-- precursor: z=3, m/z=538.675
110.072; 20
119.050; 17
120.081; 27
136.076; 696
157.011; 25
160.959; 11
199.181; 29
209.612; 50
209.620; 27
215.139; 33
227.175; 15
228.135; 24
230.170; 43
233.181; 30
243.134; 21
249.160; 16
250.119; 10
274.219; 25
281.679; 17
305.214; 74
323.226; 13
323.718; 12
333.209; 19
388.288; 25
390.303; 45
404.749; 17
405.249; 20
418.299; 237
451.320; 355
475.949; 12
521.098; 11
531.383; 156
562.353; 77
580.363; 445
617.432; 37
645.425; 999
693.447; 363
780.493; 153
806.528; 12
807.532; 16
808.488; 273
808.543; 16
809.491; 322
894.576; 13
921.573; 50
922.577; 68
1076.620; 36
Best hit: (tmtpro)-ILNYILEK(tmtpro) [weak]; (tmtpro)-ILNYLLEK(tmtpro) [weak]
These differ only by I and L, which have the same mass.
Labelled peaks, taking the likeliest candidate:
136.08,imm(Y)
199.18,IL-CO internal
215.14,LE-CO internal
227.18,IL internal
228.14,LN internal
243.13,LE internal
281.68,y2-H2O(2+)
305.21,intact tag
390.30,a1
418.30,b1
451.32,y1
531.38,b2
562.35,y2-H2O
580.36,y2
617.43,a3
645.43,b3
693.45,y3
780.49,a4
806.53,y4
808.49,b4
921.57,b5

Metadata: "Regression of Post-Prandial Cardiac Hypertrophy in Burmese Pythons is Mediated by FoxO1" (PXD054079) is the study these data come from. Organism(s): Python bivittatus. Conditions of this sample: material: heart ventricle tissue; mixed: pooled feeding timepoints (TMT multiplex). Protein digestion was performed with trypsin. The instrument in this experiment was Q Exactive HF-X. Note that fragments of known charge are reported as if singly charged.